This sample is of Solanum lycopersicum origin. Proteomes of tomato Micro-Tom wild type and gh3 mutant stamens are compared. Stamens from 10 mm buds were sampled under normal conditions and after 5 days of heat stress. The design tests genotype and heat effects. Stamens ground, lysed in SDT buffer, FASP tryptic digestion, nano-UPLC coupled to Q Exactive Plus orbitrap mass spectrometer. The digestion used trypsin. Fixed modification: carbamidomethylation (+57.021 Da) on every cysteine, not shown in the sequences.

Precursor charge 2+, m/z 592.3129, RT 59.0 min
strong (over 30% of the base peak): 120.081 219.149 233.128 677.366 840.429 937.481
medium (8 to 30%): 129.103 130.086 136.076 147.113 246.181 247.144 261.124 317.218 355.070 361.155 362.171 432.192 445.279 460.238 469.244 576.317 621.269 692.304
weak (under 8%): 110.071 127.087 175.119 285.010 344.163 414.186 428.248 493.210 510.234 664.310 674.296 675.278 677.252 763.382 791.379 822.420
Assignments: 147.11 = y1 +K | 246.18 = y2 +V | 317.22 = y3 +A | 445.28 = y4 +Q | 576.32 = y5 +M | 677.37 = y6 +T | 840.43 = y7 +Y | 937.48 = y8 +P | 469.24 = y8^2 | 247.14 = b2 +FV | 129.10 = y1-H2O | 130.09 = y1-NH3 | 428.25 = y4-NH3 | 822.42 = y7-H2O | 460.24 = y8-H2O^2 | 219.15 = a2 | 233.13 = internal PY-CO | 261.12 = internal PY | 344.16 = internal PYT-H2O | 361.16 = internal TMQ | 362.17 = internal PYT | 432.19 = internal TMQA | 493.21 = internal PYTM | 621.27 = internal PYTMQ | 692.30 = internal PYTMQA | 120.08 = Imm-F | 136.08 = Imm-Y
Best candidate: FVPYTMQAVK
ID confidence: firm
Modified residues: none | Formula: C56H86N12O14S | Matched intensity: 92% | Bond coverage: 8 of 9 | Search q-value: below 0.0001 | Protein match: Inosine-5'-monophosphate dehydrogenase (LOC101266279, A0A3Q7IKJ5) | Organism: Solanum lycopersicum | Neutral mass: 1182.611 Da | Residues the ladder does not order: F1-V2